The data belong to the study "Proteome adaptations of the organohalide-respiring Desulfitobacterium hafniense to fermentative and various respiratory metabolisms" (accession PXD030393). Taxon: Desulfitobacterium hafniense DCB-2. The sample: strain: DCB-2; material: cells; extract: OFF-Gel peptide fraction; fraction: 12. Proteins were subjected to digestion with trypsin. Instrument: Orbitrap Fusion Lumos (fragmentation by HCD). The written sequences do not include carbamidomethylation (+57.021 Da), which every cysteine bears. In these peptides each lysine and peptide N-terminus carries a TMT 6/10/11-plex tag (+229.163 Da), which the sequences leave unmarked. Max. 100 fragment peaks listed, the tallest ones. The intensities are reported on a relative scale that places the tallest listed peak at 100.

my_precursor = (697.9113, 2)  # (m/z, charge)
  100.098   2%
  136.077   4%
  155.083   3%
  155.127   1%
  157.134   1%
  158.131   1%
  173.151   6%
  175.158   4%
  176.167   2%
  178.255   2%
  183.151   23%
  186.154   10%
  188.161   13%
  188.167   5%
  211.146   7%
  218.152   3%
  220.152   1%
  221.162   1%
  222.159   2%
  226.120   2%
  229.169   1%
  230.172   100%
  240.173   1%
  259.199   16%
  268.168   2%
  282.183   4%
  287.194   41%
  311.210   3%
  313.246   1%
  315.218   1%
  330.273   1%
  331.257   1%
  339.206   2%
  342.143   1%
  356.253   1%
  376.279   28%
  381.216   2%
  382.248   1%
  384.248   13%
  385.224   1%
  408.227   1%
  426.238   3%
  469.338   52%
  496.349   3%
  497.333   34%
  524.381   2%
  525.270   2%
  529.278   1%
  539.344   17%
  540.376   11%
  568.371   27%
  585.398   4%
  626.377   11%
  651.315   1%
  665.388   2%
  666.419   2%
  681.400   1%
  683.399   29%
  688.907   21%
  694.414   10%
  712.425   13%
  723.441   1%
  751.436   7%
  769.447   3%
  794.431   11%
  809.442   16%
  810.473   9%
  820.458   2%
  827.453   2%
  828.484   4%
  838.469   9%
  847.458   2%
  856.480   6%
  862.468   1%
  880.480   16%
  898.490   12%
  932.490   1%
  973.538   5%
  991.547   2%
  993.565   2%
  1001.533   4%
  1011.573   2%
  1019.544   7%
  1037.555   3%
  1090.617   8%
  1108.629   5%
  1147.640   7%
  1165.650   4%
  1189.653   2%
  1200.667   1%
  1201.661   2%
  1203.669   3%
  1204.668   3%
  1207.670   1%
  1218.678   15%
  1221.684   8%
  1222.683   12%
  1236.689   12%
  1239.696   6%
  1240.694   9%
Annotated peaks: -
Assignment: no peptide assigned
Measured neutral mass: 1393.808 Da